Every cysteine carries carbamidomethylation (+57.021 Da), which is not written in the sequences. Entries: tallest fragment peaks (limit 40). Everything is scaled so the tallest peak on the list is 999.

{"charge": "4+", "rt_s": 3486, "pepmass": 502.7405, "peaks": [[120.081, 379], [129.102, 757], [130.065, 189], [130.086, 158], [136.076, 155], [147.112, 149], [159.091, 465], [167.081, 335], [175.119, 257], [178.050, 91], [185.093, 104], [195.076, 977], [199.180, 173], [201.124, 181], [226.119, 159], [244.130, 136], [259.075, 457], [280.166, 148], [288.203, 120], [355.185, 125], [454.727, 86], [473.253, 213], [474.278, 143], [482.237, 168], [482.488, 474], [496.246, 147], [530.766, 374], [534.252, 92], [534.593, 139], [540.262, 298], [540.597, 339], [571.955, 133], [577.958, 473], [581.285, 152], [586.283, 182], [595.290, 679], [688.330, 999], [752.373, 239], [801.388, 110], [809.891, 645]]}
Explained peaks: [(159.091, "W immonium"), (175.119, "y1"), (244.130, "int(DK)"), (259.075, "b2-H2O"), (288.203, "y2"), (473.253, "y6++"), (474.278, "y3"), (530.766, "y7++"), (540.262, "y11+++"), (540.597, "y11+++ iso1"), (577.958, "y12+++"), (586.283, "y8-H2O++"), (595.290, "y8++"), (688.330, "y9++"), (752.373, "y10++"), (801.388, "y11-NH3++"), (809.891, "y11++")]
Sequence: EM(ox)IDKWEDRWEWLR
Match probability: 99%
Modified residues: oxidation on M2
Elemental formula: C91H130N24O26S
Calculated monoisotopic mass: 2006.9309 Da
Mass error: +1.0 ppm
Explained intensity: 53%

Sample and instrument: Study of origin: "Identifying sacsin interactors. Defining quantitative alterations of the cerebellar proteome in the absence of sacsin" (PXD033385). The study covers Homo sapiens and Mus musculus. The study asks what sacsin, the protein lost in the neurodegenerative ataxia ARSACS, does in neurons. Endogenous sacsin was immunoprecipitated from SH-SY5Y cells differentiated into neurons, with SACS knockout cells as the negative control, to find its interactors. Label-free proteomics compared cerebella of 5-month-old Sacs knockout and wild-type mice (3 each, each injected twice). Recorded for this sample: strain: C57BL/6; material: cerebellum; genotype: Sacs knockout; extract: whole tissue lysate (8 M urea); method: Orbitrap Exploris 480. Proteolytic enzyme: trypsin. Method used for fragmentation: HCD.